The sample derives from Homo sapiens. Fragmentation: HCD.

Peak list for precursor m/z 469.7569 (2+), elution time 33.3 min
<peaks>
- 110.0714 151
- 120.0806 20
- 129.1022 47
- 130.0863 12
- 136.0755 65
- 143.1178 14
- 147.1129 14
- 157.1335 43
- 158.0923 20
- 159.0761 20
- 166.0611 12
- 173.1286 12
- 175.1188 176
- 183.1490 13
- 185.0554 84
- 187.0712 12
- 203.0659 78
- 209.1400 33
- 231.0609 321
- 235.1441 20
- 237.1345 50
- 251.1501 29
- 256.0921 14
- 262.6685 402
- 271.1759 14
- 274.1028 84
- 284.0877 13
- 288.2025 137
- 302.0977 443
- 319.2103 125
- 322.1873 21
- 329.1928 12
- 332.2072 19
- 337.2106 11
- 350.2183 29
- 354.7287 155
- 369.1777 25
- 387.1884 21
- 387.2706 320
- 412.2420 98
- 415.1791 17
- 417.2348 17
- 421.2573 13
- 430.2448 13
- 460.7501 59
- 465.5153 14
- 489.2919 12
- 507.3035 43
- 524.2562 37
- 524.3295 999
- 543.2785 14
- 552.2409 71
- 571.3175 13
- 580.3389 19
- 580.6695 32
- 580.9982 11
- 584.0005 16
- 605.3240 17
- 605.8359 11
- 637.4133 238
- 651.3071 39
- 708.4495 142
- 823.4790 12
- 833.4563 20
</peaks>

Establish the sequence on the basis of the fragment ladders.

Taking the precursor at m/z 469.7569 with its charge of 2+, we get a neutral mass of 937.499 Da.

Beginning at water plus a proton (19.018), read the y ions from the C-terminus:
y1 175.1188: +156.1010 = R
y2 288.2025: +113.0837 = L/I
y3 387.2706: +99.0681 = V
y4 524.3295: +137.0589 = H
y5 637.4133: +113.0838 = L/I
y6 708.4495: +71.0362 = A
y7 823.4790: +115.0295 = D
Remaining mass between the last y ion and MH+: 115.03 = D

b series | from N-terminus | start H+ (1.007):
b2 231.0609: +230.0536 = maybe D + D
b3 302.0977: +71.0368 = A
b4 415.1791: +113.0814 = L/I
b5 552.2409: +137.0618 = H
b6 651.3071: +99.0662 = V
The whole peptide (MH+ - H2O) lies 269.19 above the last b ion, matching tentatively L/I + R, order unknown

Assigned peptide DDAIHVLR, theoretical mass 937.498 Da. Caveat: nothing in these steps tells L from I.

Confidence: 99%
Labelled peaks: imm(H) (110.0714), y1-NH3+ (158.0923), int(DA-CO) (159.0761), y1+ (175.1188), int(DA) (187.0712), a2+ (203.0659), int(HV-CO) (209.1400), b2+ (231.0609), int(HV) (237.1345), int(IH) (251.1501), y4++ (262.6685), y2-NH3+ (271.1759), a3+ (274.1028), b3-H2O+ (284.0877), y2+ (288.2025), b3+ (302.0977), y5++ (319.2103), int(AIH) (322.1873), int(IHV) (350.2183), y6++ (354.7287), a4+ (387.1884), y3+ (387.2706), y7++ (412.2420), b4+ (415.1791), int(AIHV) (421.2573), prec-H2O++ (460.7501), y4-NH3+ (507.3035), y4+ (524.3295), b5+ (552.2409), y5+ (637.4133), b6+ (651.3071), y6+ (708.4495), y7+ (823.4790)